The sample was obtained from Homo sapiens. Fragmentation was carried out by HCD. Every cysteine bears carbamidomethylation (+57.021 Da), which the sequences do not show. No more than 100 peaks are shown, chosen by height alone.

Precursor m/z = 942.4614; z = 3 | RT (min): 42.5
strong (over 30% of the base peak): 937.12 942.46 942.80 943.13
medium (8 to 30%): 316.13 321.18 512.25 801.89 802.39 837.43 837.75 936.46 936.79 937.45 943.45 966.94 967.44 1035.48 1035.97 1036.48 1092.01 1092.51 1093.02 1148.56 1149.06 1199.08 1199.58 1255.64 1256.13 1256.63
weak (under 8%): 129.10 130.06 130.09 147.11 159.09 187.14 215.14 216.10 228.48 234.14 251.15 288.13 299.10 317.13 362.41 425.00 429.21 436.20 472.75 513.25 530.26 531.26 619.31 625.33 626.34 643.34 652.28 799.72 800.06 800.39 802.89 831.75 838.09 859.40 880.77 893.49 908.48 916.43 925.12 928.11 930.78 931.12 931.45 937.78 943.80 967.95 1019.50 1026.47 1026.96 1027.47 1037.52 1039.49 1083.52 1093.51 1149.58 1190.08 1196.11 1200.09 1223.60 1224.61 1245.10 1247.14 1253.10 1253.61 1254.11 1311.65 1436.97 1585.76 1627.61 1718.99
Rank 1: WELTILHTNDVHSRLEQTSEDSSK
Confidence: 99%
Precursor error: -0.1 ppm | Backbone bonds with an ion: 15 of 23 | Precursor neutral mass: 2824.362 Da
Peak identities: 147.11 is y1; 234.14 is y2; 321.18 is y3; 436.20 is y4; 652.28 is y6; 801.89 is y14²⁺; 859.40 is y15²⁺; 916.43 is y16²⁺; 966.94 is y17²⁺; 1035.48 is y18²⁺; 1092.01 is y19²⁺; 1148.56 is y20²⁺; 1199.08 is y21²⁺; 1255.64 is y22²⁺; 316.13 is b2; 429.21 is b3; 530.26 is b4; 643.34 is b5; 893.49 is b7; 1223.60 is b10; 908.48 is b15²⁺; 1253.10 is b21²⁺; 129.10 is y1-H2O; 130.09 is y1-NH3; 1585.76 is y14-NH3; 1026.47 is y18-H2O²⁺; 1083.52 is y19-NH3²⁺; 1190.08 is y21-H2O²⁺; 1311.65 is y23-NH3²⁺; 512.25 is b4-H2O; 625.33 is b5-H2O; 288.13 is a2; 936.46 is parent-H2O³⁺; 936.79 is parent-NH3³⁺; 942.46 is parent³⁺; 187.14 is int(LT-CO); 215.14 is int(LT); 251.15 is int(LH); 159.09 is imm. W; 317.13 is b2 M+1; 513.25 is b4-H2O M+1; 531.26 is b4 M+1; 626.34 is b5-H2O M+1; 802.39 is y14²⁺ M+1; 802.89 is y14²⁺ M+2; 937.12 is parent-NH3³⁺ M+1; 937.45 is parent-NH3³⁺ M+2; 937.78 is parent-NH3³⁺ M+3; 942.80 is parent³⁺ M+1; 943.13 is parent³⁺ M+2; 967.44 is y17²⁺ M+1; 967.95 is y17²⁺ M+2; 1026.96 is y18-H2O²⁺ M+1; 1027.47 is y18-H2O²⁺ M+2; 1035.97 is y18²⁺ M+1; 1036.48 is y18²⁺ M+2; 1092.51 is y19²⁺ M+1; 1093.02 is y19²⁺ M+2; 1149.06 is y20²⁺ M+1; 1199.58 is y21²⁺ M+1; 1200.09 is y21²⁺ M+2; 1224.61 is b10 M+1; 1253.61 is b21²⁺ M+1; 1254.11 is b21²⁺ M+2; 1256.13 is y22²⁺ M+1; 1256.63 is y22²⁺ M+2